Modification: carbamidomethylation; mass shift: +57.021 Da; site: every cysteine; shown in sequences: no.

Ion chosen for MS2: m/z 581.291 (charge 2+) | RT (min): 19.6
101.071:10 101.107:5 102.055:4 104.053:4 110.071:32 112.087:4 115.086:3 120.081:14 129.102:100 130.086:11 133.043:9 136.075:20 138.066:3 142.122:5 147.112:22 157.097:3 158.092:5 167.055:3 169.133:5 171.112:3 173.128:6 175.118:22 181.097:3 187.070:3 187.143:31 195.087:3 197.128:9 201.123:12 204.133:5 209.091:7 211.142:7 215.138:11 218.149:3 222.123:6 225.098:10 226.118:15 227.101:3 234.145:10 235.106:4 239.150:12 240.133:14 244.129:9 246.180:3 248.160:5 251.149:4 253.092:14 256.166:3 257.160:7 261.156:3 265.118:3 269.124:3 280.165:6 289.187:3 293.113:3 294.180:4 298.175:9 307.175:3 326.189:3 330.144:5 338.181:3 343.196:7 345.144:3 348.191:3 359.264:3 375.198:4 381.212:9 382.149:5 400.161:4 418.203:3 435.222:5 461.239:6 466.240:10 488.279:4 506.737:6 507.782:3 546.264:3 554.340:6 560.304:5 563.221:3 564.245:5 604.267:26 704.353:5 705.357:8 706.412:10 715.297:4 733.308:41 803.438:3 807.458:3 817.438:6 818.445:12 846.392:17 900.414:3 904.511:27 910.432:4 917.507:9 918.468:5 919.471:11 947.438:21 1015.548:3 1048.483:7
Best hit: LTTIEGENER
Estimated confidence: 0.99
Formula: C47H80N14O20; Monoisotopic mass: 1160.5673 Da; Bonds covered: 7 of 9; Protein match: Protein Hook homolog 3 (LOC116307080, A0A6P8J0T6); Position in protein: 401-410; Observed mass: 1160.567 Da
Peak assignments: 102.055 immonium E, 112.087 immonium R-NH3, 158.092 y1-NH3, 175.118 y1, 187.143 a2, 197.128 b2-H2O, 215.138 b2, 298.175 b3-H2O, 418.203 y3, 604.267 y5, 715.297 y6-H2O, 733.308 y6, 846.392 y7, 947.438 y8, 1048.483 y9
Another precursor seems to contribute: DKVISELNNK/2 at m/z 580.32, with 147.112 y1, 244.129 b2, 261.156 y2, 343.196 b3, 375.198 y3, 488.279 y4, 704.353 y6, 817.438 y7

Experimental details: Organism: Actinia fragacea. Proteins were subjected to digestion with trypsin. The experiment used Q Exactive HF as its mass spectrometer.